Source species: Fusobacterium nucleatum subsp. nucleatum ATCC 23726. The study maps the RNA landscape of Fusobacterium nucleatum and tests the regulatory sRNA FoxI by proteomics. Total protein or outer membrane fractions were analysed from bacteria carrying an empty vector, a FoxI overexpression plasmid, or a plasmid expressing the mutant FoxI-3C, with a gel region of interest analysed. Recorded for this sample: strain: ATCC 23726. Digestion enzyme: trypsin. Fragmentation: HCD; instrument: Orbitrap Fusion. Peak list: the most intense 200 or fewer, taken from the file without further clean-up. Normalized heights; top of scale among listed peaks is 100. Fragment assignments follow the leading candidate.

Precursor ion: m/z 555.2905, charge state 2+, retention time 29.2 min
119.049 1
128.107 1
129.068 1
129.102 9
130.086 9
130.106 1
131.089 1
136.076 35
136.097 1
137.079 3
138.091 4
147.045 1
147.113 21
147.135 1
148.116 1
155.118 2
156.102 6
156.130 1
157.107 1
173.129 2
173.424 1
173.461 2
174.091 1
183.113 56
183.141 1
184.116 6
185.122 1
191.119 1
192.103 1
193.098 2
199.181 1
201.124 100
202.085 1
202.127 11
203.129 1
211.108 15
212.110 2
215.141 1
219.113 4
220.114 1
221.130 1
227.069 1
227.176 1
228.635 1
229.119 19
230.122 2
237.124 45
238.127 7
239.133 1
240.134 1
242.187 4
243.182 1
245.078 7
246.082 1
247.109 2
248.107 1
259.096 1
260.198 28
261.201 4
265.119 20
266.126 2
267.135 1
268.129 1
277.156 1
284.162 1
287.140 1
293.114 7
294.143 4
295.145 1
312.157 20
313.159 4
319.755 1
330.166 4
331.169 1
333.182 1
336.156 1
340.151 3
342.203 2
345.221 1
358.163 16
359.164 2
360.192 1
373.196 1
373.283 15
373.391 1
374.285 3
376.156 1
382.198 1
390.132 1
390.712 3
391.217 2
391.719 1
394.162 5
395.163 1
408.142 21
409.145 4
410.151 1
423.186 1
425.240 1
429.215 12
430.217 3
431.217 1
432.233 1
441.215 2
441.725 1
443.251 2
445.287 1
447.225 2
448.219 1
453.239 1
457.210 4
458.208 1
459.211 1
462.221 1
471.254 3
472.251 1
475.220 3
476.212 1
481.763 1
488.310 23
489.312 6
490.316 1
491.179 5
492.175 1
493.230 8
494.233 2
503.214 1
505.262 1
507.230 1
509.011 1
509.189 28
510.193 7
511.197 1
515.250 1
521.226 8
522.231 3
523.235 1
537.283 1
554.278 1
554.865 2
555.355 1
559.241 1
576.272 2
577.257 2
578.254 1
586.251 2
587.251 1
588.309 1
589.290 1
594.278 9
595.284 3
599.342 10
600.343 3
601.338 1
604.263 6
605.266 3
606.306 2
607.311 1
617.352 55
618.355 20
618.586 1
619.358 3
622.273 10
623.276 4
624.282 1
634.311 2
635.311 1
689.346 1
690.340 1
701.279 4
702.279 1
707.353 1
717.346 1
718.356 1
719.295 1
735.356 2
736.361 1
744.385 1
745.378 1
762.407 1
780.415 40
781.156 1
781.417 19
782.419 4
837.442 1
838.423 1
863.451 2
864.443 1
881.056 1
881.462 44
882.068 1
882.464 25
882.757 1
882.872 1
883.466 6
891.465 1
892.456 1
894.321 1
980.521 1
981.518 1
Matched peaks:
147.113 y(1) +K
260.198 y(2) +L
373.283 y(3) +I
488.310 y(4) +D
617.352 y(5) +E
780.415 y(6) +Y
390.712 y(6)(2+)
881.462 y(7) +T
229.119 b(2) +EV
330.166 b(3) +T
493.230 b(4) +Y
622.273 b(5) +E
129.102 y(1)-18
130.086 y(1)-17
242.187 y(2)-18
599.342 y(5)-18
762.407 y(6)-18
382.198 y(6)-17(2+)
863.451 y(7)-18
864.443 y(7)-17
432.233 y(7)-18(2+)
481.763 y(8)-18(2+)
211.108 b(2)-18
312.157 b(3)-18
475.220 b(4)-18
604.263 b(5)-18
719.295 b(6)-18
201.124 a(2)
594.278 a(5)
199.181 int. IL-28
227.069 int. ED-18
227.176 int. IL
237.124 int. TY-28
245.078 int. ED
247.109 int. TY-18
265.119 int. TY
293.114 int. YE
340.151 int. EDI-18
342.203 int. DIL
358.163 int. EDI
390.132 int. YED-18
394.162 int. TYE
408.142 int. YED
509.189 int. TYED
521.226 int. YEDI
136.076 imm. Y
130.106 y(1)-18 iso1
131.089 y(1)-17 iso1
137.079 imm. Y iso1
148.116 y(1) iso1
202.127 a(2) iso1
203.129 a(2) iso2
212.110 b(2)-18 iso1
230.122 b(2) iso1
238.127 int. TY-28 iso1
246.082 int. ED iso1
261.201 y(2) iso1
313.159 b(3)-18 iso1
331.169 b(3) iso1
359.164 int. EDI iso1
374.285 y(3) iso1
391.217 y(6)(2+) iso1
391.719 y(6)(2+) iso2
395.163 int. TYE iso1
409.145 int. YED iso1
410.151 int. YED iso2
489.312 y(4) iso1
490.316 y(4) iso2
494.233 b(4) iso1
510.193 int. TYED iso1
511.197 int. TYED iso2
522.231 int. YEDI iso1
523.235 int. YEDI iso2
595.284 a(5) iso1
600.343 y(5)-18 iso1
605.266 b(5)-18 iso1
618.355 y(5) iso1
619.358 y(5) iso2
623.276 b(5) iso1
624.282 b(5) iso2
781.417 y(6) iso1
782.419 y(6) iso2
882.464 y(7) iso1
883.466 y(7) iso2
Likeliest peptide: EVTYEDILK, 0.99
Monoisotopic mass: 1108.5652 Da
Precursor mass error: +1.1 ppm
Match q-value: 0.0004
Organism: Fusobacterium nucleatum
Neutral mass: 1108.566 Da
Order taken from the database: E1-V2